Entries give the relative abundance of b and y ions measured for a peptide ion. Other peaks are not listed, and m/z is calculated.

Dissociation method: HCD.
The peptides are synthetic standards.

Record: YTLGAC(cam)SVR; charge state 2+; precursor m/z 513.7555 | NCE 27
<175.12, 3> = y1,
<265.12, 35> = b2,
<296.65, 1> = y5^2,
<361.22, 3> = y3,
<381.70, 33> = y7^2,
<432.22, 6> = y8^2,
<521.25, 15> = y4,
<592.29, 16> = y5,
<649.31, 96> = y6,
<762.39, 100> = y7,
<863.44, 24> = y8

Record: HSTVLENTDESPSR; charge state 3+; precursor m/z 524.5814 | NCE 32
<175.12, 11> = y1,
<180.11, 13> = y3^2,
<223.62, 4> = y4^2,
<225.10, 20> = b2,
<262.15, 7> = y2,
<269.65, 5> = b5^2,
<326.15, 10> = b3,
<334.17, 4> = b6^2,
<345.66, 1> = y6^2,
<359.20, 67> = y3,
<391.20, 1> = b7^2,
<396.18, 2> = y7^2,
<425.21, 73> = b4,
<441.72, 11> = b8^2,
<446.24, 100> = y4,
<538.30, 76> = b5,
<575.28, 98> = y5,
<667.34, 63> = b6,
<690.31, 94> = y6,
<781.38, 27> = b7,
<791.35, 32> = y7,
<882.43, 2> = b8,
<905.40, 17> = y8,
<997.46, 5> = b9,
<1034.44, 3> = y9,
<1126.50, 1> = b10

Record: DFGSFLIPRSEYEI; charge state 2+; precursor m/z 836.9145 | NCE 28
<132.10, 2> = y1,
<263.10, 15> = b2,
<320.12, 10> = b3,
<407.16, 9> = b4,
<554.22, 6> = b5,
<667.31, 21> = b6,
<780.39, 10> = b7,
<796.38, 2> = y6,
<893.44, 100> = y7,
<1006.52, 34> = y8,
<1119.60, 28> = y9,
<1249.62, 5> = b11,
<1266.67, 14> = y10,
<1353.70, 3> = y11,
<1410.73, 8> = y12,
<1412.68, 4> = b12

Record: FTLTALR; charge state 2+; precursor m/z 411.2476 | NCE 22
<175.12, 2> = y1,
<249.12, 35> = b2,
<287.19, 5> = y5^2,
<288.20, 2> = y2,
<337.71, 2> = y6^2,
<359.24, 11> = y3,
<460.29, 44> = y4,
<463.26, 1> = b4,
<573.37, 100> = y5,
<674.42, 26> = y6

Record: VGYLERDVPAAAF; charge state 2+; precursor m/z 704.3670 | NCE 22
<166.09, 18> = y1,
<237.12, 34> = y2,
<308.16, 8> = y3,
<320.16, 3> = b3,
<433.24, 1> = b4,
<466.75, 4> = b8^2,
<476.25, 57> = y5,
<515.27, 6> = b9^2,
<550.79, 30> = b10^2,
<562.29, 1> = b5,
<575.32, 1> = y6,
<586.31, 100> = b11^2,
<621.83, 83> = b12^2,
<833.42, 4> = b7,
<846.45, 2> = y8,
<932.48, 59> = b8,
<975.49, 3> = y9,
<1088.57, 2> = y10,
<1100.57, 12> = b10,
<1171.61, 25> = b11,
<1242.65, 9> = b12

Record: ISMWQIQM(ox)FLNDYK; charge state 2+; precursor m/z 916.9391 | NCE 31
<147.11, 31> = y1,
<201.12, 25> = b2,
<310.18, 59> = y2,
<332.16, 13> = b3,
<425.20, 28> = y3,
<518.24, 30> = b4,
<539.25, 73> = y4,
<646.30, 40> = b5,
<652.33, 40> = y5,
<658.32, 6> = y10^2,
<751.36, 18> = y11^2,
<759.39, 16> = b6,
<799.40, 47> = y6,
<946.43, 44> = y7,
<1074.49, 82> = y8,
<1187.58, 100> = y9,
<1315.64, 62> = y10,
<1501.71, 16> = y11

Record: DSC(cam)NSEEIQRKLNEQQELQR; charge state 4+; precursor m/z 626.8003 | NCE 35
<175.12, 100> = y1,
<203.07, 63> = b2,
<208.63, 2> = y3^2,
<303.18, 38> = y2,
<337.19, 3> = y5^2,
<363.10, 11> = b3,
<416.26, 59> = y3,
<522.76, 2> = y8^2,
<523.95, 2> = y12^3,
<545.30, 64> = y4,
<561.65, 9> = y13^3,
<579.30, 4> = y9^2,
<604.66, 16> = y14^3,
<643.35, 5> = y10^2,
<647.68, 14> = y15^3,
<673.36, 55> = y5,
<676.69, 52> = y16^3,
<714.70, 45> = y17^3,
<721.40, 13> = y11^2,
<768.04, 24> = y18^3,
<785.43, 34> = y12^2,
<801.42, 23> = y6,
<841.97, 24> = y13^2,
<906.49, 34> = y14^2,
<930.46, 11> = y7,
<971.01, 22> = y15^2,
<1014.53, 30> = y16^2,
<1044.51, 16> = y8,
<1071.55, 9> = y17^2,
<1157.59, 4> = y9

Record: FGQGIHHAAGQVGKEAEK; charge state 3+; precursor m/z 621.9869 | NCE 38
<147.11, 42> = y1,
<205.10, 43> = b2,
<276.16, 16> = y2,
<331.18, 4> = y6^2,
<333.16, 10> = b3,
<347.19, 50> = y3,
<389.19, 9> = b7^2,
<390.18, 11> = b4,
<424.71, 11> = b8^2,
<460.23, 10> = b9^2,
<473.25, 3> = y9^2,
<476.24, 40> = y4,
<488.74, 7> = b10^2,
<503.26, 2> = b5,
<508.77, 3> = y10^2,
<544.29, 4> = y11^2,
<552.77, 15> = b11^2,
<602.30, 13> = b12^2,
<604.33, 25> = y5,
<612.82, 35> = y12^2,
<640.32, 18> = b6,
<661.35, 100> = y6,
<681.35, 26> = y13^2,
<737.89, 3> = y14^2,
<759.38, 8> = b15^2,
<760.42, 44> = y7,
<766.40, 24> = y15^2,
<777.38, 18> = b7,
<830.43, 3> = y16^2,
<848.42, 12> = b8,
<858.94, 28> = y17^2,
<888.48, 3> = y8,
<919.45, 4> = b9,
<945.50, 34> = y9,
<976.47, 14> = b10,
<1016.54, 36> = y10,
<1087.57, 43> = y11,
<1104.53, 12> = b11,
<1224.63, 26> = y12,
<1361.69, 4> = y13

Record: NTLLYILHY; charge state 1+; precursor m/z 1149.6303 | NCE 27
<319.14, 89> = y2,
<329.18, 38> = b3,
<432.22, 71> = y3,
<442.27, 61> = b4,
<545.31, 26> = y4,
<605.33, 95> = b5,
<708.37, 28> = y5,
<718.41, 100> = b6,
<831.50, 38> = b7,
<968.56, 98> = b8

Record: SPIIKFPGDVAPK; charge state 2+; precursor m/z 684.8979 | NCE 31
<147.11, 48> = y1,
<185.09, 21> = b2,
<244.17, 100> = y2,
<298.18, 71> = b3,
<315.20, 13> = y3,
<411.26, 30> = b4,
<414.27, 20> = y4,
<479.77, 5> = y9^2,
<536.31, 7> = y10^2,
<539.36, 9> = b5,
<592.86, 7> = y11^2,
<641.38, 10> = y12^2,
<683.37, 55> = y7,
<686.42, 27> = b6,
<830.44, 59> = y8,
<955.52, 9> = b9,
<958.54, 45> = y9,
<1054.59, 7> = b10,
<1071.62, 33> = y10,
<1125.63, 19> = b11,
<1184.70, 9> = y11

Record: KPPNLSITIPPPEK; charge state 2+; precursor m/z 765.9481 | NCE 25
<147.11, 6> = y1,
<226.15, 8> = b2,
<373.21, 8> = y3,
<470.26, 15> = y4,
<531.32, 2> = b10^2,
<550.33, 3> = b5,
<567.31, 88> = y5,
<637.37, 2> = b6,
<653.37, 3> = y12^2,
<680.40, 2> = y6,
<701.90, 100> = y13^2,
<750.45, 2> = b7,
<851.50, 3> = b8,
<964.58, 60> = b9,
<981.56, 5> = y9,
<1061.64, 8> = b10,
<1094.65, 3> = y10,
<1158.69, 3> = b11,
<1208.69, 2> = y11,
<1305.74, 20> = y12,
<1384.78, 2> = b13,
<1402.79, 6> = y13